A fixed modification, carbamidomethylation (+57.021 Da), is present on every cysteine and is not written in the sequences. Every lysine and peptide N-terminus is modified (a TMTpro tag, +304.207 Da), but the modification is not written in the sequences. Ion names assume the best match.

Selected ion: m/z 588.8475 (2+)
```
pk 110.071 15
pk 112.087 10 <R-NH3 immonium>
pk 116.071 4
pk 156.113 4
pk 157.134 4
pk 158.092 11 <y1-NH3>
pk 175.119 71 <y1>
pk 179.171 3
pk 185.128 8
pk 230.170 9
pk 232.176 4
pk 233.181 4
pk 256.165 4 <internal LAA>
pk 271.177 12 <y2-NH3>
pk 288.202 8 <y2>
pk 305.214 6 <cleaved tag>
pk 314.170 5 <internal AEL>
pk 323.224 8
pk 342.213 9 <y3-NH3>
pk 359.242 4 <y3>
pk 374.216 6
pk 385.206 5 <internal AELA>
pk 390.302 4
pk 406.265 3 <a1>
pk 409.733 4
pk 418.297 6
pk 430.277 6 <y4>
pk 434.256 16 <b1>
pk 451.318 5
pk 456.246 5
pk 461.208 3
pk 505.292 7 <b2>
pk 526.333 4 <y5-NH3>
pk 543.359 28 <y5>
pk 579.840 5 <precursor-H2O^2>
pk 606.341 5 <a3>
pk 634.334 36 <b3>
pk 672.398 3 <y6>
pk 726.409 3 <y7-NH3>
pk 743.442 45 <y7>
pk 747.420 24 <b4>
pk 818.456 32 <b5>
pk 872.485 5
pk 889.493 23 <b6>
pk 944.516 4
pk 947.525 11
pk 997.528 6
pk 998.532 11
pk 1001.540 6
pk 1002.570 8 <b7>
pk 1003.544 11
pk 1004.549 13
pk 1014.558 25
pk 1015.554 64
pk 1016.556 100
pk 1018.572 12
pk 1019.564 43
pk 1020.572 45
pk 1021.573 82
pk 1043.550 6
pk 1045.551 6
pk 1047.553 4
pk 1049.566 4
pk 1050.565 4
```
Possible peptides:
1. EAELAALR, probability 99%
PTMs: only the fixed ones; Share of listed intensity explained: 41%; Bond coverage: 7 of 7; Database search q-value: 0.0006; Source protein: Alpha-internexin (INA, Q16352); Species: Homo sapiens; Cleavage: one end was not made by the enzyme; Residues the ladder does not order: none

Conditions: This one is from Homo sapiens. Sample details: run type: fraction series; material: spinal cord tissue; extract: high-pH reversed-phase peptide fraction; fraction: 54. The peptides come from proteins digested with trypsin. MS2 spectra: HCD, acquired on Orbitrap Astral.